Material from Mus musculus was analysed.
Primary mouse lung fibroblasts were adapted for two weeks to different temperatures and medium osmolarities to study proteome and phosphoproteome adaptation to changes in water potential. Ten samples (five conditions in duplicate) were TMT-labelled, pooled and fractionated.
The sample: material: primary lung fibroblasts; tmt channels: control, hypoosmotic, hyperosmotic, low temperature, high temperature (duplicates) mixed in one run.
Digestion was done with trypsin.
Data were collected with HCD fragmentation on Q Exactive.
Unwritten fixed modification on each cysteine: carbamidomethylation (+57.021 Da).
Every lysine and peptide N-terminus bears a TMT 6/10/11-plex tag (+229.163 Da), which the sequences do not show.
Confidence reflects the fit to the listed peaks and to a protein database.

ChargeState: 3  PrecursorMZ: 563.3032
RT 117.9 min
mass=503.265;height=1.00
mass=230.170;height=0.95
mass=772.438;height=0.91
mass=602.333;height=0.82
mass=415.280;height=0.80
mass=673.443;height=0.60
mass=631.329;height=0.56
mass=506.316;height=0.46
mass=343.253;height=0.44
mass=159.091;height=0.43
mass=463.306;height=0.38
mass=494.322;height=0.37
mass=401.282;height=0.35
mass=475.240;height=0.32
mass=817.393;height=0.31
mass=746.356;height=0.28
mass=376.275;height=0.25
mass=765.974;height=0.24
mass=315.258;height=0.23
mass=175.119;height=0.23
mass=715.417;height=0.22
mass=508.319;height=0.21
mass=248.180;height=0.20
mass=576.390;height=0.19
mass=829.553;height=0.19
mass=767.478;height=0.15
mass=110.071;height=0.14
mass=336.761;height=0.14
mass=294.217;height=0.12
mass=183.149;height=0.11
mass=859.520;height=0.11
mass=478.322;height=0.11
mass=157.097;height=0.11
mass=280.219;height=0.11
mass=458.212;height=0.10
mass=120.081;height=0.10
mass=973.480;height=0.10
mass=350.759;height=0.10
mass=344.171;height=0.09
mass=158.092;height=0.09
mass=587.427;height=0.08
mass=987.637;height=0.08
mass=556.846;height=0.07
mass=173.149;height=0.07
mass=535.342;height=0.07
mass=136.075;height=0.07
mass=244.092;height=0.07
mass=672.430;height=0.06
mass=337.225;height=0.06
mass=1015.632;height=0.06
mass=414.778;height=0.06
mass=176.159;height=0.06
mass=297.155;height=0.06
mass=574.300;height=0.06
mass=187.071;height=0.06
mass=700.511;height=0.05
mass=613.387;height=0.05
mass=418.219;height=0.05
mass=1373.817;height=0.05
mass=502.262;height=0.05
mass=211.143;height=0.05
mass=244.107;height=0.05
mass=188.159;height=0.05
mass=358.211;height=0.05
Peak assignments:
y(1) +R: 175.119
y(3) +GW: 418.219
y(4) +G: 475.240
y(6) +GV: 631.329
y(7) +D: 746.356
y(8) +A: 817.393
y(10) +GV: 973.480
b(3) +SAD: 503.265
b(4) +V: 602.333
b(5) +L: 715.417
b(6) +G: 772.438
y(1)-NH3: 158.092
y(2)-NH3: 344.171
y(4)-NH3: 458.212
int. ADG: 244.092
imm W: 159.091
whole tag: 230.170
Possible sequences:
1) SADVLGVADGVGGWR (confident)
Mods: only the fixed ones
Calculated mass: 1686.8892 Da
Intensity explained: 46%
Cleavages seen: 10 of 14
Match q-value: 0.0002
Protein: Protein phosphatase PTC7 homolog (Pptc7, Q6NVE9)
Residues: 76-90
Protein's organism: Mus musculus
Order taken from the database: S1-D3, G10-V11, G13-W14
Probably co-isolated: KLEWPLSK, 3+, precursor 563.36. Ions: y(1) 376.275, y(2) 463.306, y(3) 576.390, y(4) 673.443, b(2) 700.511, b(3) 829.553, y(5) 859.520, b(4) 1015.632